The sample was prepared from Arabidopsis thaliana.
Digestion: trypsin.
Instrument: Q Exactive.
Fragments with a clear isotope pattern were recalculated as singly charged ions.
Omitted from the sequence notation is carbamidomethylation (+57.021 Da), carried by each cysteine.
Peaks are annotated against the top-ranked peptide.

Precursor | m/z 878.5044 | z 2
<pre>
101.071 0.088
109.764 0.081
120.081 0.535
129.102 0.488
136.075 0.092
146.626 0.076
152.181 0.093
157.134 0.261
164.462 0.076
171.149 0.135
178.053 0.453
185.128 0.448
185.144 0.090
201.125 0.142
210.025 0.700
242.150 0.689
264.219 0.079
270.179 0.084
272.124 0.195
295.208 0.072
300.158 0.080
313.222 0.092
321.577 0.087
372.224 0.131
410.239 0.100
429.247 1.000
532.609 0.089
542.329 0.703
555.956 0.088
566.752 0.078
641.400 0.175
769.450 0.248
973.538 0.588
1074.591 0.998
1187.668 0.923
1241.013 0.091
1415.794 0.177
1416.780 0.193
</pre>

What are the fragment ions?
372.224 -> y3; 429.247 -> y4; 542.329 -> y5; 641.400 -> y6; 769.450 -> y8; 973.538 -> y10; 1074.591 -> y11; 1187.668 -> y12; 1415.794 -> y14; 185.128 -> b2; 242.150 -> b3; 129.102 -> y1-H2O; 157.134 -> a2; 270.179 -> LGV internal; 272.124 -> GVD internal; 101.071 -> immonium Q; 120.081 -> immonium F

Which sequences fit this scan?
ALGVDILTGFGAVLGPQK, 99%

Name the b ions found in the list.
b2 and b3.